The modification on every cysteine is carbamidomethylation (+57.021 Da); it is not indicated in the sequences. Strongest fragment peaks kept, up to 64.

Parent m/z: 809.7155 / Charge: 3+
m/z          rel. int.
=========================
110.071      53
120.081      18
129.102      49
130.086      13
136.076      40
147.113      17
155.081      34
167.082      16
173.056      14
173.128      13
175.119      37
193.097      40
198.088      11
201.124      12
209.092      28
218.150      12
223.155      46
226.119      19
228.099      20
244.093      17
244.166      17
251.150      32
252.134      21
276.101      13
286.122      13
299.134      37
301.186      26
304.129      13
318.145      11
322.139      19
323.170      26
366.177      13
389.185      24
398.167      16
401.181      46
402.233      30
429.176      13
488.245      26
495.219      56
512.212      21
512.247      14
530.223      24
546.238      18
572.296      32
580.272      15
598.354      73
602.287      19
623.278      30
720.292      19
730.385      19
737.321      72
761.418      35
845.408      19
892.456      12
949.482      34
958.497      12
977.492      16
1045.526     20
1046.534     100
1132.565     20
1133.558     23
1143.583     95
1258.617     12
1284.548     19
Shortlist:
1. EPGYTPPGAGNQN(+0.98)PPGMYPVTGPK - 0.75
2. EPGYTPPGAGN(+0.98)QNPPGMYPVTGPK - 0.10
What each peak is for the first candidate: y1-H2O at 129.102, y1-NH3 at 130.086, imm(Y) at 136.076, y1 at 147.113, b2-H2O at 209.092, internal PGA at 226.119, y2 at 244.166, internal PPG at 252.134, internal PGM at 286.122, y3 at 301.186, internal GYT-H2O at 304.129, internal PGY at 318.145, internal GYT at 322.139, internal PPGA at 323.170, y4 at 402.233, b4-H2O at 429.176, b5-H2O at 530.223, internal PPGMY at 546.238, y11^2 at 572.296, y6 at 598.354, y7 at 761.418, y8 at 892.456, y9 at 949.482, y10 at 1046.534, y11 at 1143.583, y12 at 1258.617, b13 at 1284.548

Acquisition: Sample: Homo sapiens. Recorded for this sample: clinical group: histologically normal; time: adult; material: rectum; extract: basic reversed-phase peptide fractionation; method: basic reversed-phase fractionation, LTQ Orbitrap Elite; fraction: 03. Digestion of the proteins employed trypsin. Fragmentation mode: HCD.